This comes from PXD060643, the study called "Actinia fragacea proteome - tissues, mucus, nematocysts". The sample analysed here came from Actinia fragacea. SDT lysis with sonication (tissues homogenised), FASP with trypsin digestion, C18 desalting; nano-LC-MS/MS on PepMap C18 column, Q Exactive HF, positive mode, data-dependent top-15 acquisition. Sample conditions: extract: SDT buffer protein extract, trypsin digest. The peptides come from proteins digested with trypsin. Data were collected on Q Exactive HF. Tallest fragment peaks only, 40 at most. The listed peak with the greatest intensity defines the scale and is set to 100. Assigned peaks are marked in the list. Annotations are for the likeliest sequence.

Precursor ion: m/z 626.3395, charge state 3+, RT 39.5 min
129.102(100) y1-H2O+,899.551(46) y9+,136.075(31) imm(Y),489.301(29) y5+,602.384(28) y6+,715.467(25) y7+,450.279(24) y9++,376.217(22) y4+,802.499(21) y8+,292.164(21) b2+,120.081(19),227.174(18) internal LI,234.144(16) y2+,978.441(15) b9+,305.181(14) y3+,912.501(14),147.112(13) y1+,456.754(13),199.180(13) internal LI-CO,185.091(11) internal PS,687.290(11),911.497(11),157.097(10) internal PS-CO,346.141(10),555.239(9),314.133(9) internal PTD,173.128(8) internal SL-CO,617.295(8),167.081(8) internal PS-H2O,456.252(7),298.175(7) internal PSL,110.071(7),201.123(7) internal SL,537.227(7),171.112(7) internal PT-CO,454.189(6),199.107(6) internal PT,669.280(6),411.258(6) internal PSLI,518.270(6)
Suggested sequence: YKPTDGTTNPSLILAASK, 99%
Modifications: none | Elemental formula: C83H137N21O28 | Monoisotopic mass: 1875.9942 Da | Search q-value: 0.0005 | Observed mass: 1875.997 Da | Order taken from the database: Y1-K2, P3-N9